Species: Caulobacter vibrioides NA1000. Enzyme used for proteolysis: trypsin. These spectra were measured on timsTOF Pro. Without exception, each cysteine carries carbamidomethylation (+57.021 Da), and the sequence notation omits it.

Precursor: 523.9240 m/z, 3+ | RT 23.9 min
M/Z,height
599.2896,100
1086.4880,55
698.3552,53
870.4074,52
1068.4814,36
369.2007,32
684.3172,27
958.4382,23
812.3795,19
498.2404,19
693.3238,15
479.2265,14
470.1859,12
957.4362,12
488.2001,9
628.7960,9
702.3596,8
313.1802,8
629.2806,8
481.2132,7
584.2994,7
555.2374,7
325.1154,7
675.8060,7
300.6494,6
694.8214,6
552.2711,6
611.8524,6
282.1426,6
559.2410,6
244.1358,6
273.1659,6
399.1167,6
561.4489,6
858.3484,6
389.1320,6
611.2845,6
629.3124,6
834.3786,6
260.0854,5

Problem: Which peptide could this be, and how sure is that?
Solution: AIEGIESGDVTEGHR
Match confidence: 0.99
Lower-ranked matches: -

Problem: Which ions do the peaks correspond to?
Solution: y3 +GHR at 369.2007, y4 +E at 498.2404, y5 +T at 599.2896, y6 +V at 698.3552, y8 +GD at 870.4074, y9 +S at 957.4362, y9++ at 479.2265, y10 +E at 1086.4880, y12++ +GI at 628.7960, y13++ +E at 693.3238, y4-NH3 at 481.2132, y10-H2O at 1068.4814, y13-H2O++ at 684.3172, int SGD at 260.0854, int ESGD at 389.1320